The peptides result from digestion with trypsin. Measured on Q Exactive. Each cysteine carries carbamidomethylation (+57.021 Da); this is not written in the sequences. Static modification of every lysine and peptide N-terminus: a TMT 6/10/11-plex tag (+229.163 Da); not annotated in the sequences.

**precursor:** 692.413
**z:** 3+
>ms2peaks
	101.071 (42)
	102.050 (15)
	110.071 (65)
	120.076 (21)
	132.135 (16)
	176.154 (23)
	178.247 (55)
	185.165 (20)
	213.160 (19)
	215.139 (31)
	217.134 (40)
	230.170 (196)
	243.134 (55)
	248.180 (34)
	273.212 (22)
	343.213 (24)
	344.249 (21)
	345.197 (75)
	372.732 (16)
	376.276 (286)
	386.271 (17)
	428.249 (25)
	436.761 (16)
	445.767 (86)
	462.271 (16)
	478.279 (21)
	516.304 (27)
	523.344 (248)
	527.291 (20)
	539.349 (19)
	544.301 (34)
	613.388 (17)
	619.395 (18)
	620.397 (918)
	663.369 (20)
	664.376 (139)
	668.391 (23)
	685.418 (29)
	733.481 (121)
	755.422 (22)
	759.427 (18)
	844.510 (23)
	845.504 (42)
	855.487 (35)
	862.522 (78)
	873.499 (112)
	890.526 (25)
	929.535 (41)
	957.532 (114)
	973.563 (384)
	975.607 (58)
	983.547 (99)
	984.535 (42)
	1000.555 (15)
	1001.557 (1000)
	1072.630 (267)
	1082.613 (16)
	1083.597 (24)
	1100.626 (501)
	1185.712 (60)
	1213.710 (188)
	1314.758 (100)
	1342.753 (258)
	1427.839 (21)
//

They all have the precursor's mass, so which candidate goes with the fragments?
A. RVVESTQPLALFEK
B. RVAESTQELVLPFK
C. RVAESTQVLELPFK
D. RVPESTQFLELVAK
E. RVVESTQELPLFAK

Choice C, RVAESTQVLELPFK. How many b and y ions match? 2 for A, 10 for B, 14 for C, 2 for D and 2 for E.

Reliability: firm
Assignments: 101.071 Q immonium, 185.165 internal VL-CO, 213.160 internal VL, 215.139 internal LE-CO, 230.170 intact tag, 243.134 internal LE, 343.213 b4^2, 376.276 y1, 386.271 b1, 428.249 b6-H2O^2, 523.344 y2, 539.349 b3-NH3, 620.397 y3, 663.369 b10-NH3^2, 668.391 b4-NH3, 685.418 b4, 733.481 y4, 755.422 b5-NH3, 844.510 y5-H2O, 845.504 y5-NH3, 855.487 b6-H2O, 862.522 y5, 873.499 b6, 973.563 a7, 975.607 y6, 983.547 b7-H2O, 984.535 b7-NH3, 1001.557 b7, 1072.630 a8, 1082.613 b8-H2O, 1083.597 b8-NH3, 1100.626 b8, 1185.712 y8-NH3, 1213.710 b9, 1314.758 a10, 1342.753 b10